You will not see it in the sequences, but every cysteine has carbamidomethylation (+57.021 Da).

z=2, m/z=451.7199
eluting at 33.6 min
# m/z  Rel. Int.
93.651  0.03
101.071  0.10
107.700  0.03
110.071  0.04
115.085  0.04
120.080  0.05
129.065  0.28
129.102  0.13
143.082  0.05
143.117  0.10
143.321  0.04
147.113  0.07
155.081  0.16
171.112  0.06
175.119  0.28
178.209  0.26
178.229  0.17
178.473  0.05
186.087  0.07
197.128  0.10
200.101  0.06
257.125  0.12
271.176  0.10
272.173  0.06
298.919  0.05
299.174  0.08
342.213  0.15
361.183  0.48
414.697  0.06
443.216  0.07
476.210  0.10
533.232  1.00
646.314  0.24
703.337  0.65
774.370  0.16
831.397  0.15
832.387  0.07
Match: AGAGLGDGER
Probability: 99%
Calculated monoisotopic mass: 901.4254 Da; Precursor mass error: -0.1 ppm; Share of listed intensity explained: 69%; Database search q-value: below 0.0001; Protein: Serrate RNA effector molecule homolog (SRRT, Q9BXP5); Protein's organism: Homo sapiens
Annotation: 533.232 is y5, 703.337 is y7, 361.183 is y3, 129.065 is b2, 175.119 is y1, 646.314 is y6, 774.370 is y8, 831.397 is y9, 257.125 is b4, 476.210 is y4, 101.071 is a2, 143.117 is internal-GL-CO, 299.174 is internal-GAGL, 186.087 is internal-GAG, 171.112 is internal-GL, 200.101 is b3

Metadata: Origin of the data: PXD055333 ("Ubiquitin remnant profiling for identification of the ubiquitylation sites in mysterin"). The sample material stems from Homo sapiens. Recorded for this sample: strain: HEK293T; material: cells; genotype: mysterin RING finger and ATPase mutant (H4014N/K2426A/K2775A) overexpression; extract: K-ε-GG ubiquitin remnant peptide enrichment. The digestion used trypsin. Run on Orbitrap Fusion Lumos, fragmented with HCD.